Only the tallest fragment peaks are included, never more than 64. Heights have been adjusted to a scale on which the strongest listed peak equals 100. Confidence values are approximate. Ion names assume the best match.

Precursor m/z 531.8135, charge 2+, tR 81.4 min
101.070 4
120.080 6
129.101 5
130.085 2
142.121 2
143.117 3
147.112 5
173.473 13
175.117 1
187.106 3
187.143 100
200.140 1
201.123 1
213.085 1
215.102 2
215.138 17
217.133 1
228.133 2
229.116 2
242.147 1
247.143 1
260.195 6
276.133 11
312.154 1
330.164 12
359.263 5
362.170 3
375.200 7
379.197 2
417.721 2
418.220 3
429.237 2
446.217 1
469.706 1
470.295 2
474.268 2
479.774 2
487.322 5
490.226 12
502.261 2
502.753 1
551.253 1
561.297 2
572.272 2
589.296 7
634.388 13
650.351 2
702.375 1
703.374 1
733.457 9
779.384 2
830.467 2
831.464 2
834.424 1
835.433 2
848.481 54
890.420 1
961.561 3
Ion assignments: 147.112 (y1 +K), 260.195 (y2 +L), 359.263 (y3 +V), 487.322 (y4 +Q), 634.388 (y5 +F), 733.457 (y6 +V), 848.481 (y7 +D), 961.561 (y8 +L), 215.138 (b2 +TL), 330.164 (b3 +D), 429.237 (b4 +V), 129.101 (y1-H2O), 130.085 (y1-NH3), 470.295 (y4-NH3), 830.467 (y7-H2O), 831.464 (y7-NH3), 312.154 (b3-H2O), 187.143 (a2), 187.106 (int(DV-CO)), 200.140 (int(QV-CO)), 201.123 (int(LD-CO)), 215.102 (int(DV)), 228.133 (int(QV)), 229.116 (int(LD)), 247.143 (int(VF)), 276.133 (int(FQ)), 362.170 (int(DVF)), 375.200 (int(VFQ)), 474.268 (int(VFQV)), 490.226 (int(DVFQ)), 101.070 (immonium Q), 120.080 (immonium F)
ID: TLDVFQVLK (firm)
Modifications: none; Chemical formula: C50H83N11O14; Matched intensity: 84%; Backbone bonds with an ion: 8 of 8; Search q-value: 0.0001; Precursor neutral mass: 1061.612 Da

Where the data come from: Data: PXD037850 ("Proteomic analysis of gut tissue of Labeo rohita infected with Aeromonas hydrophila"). The sample was prepared from Labeo rohita. Recorded for this sample: material: intestine tissue; treatment: vehicle (PBS injection); time: 48 hours post infection. The peptides come from proteins digested with trypsin. Acquisition: HCD on Orbitrap Fusion.